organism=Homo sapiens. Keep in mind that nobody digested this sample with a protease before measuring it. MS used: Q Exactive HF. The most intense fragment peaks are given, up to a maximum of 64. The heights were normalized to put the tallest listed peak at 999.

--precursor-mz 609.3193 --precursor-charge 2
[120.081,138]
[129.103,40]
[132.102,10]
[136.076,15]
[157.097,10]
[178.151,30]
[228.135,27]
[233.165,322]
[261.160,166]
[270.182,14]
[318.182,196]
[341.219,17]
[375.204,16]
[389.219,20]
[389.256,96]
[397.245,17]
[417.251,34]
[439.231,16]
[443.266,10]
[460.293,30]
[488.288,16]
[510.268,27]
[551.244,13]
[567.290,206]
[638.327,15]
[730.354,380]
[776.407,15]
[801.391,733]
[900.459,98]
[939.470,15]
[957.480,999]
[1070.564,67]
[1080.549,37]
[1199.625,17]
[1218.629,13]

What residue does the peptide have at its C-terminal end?
Y (tyrosine).

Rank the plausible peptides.
FLGVAYGATRY
Confidence in the match: 99%
Other candidates: none

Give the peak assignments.
439.231 -> y3, 510.268 -> y4, 567.290 -> y5, 730.354 -> y6, 801.391 -> y7, 900.459 -> y8, 957.480 -> y9, 1070.564 -> y10, 261.160 -> b2, 318.182 -> b3, 417.251 -> b4, 488.288 -> b5, 939.470 -> y9-H2O, 233.165 -> a2, 389.256 -> a4, 460.293 -> a5, 129.103 -> internal-GV-CO, 157.097 -> internal-GV, 228.135 -> internal-GVA, 270.182 -> internal-LGV, 341.219 -> internal-LGVA, 120.081 -> imm(F), 136.076 -> imm(Y)

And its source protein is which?
ATP synthase F(0) complex subunit e, mitochondrial (ATP5ME, P56385), residues 20 to 30.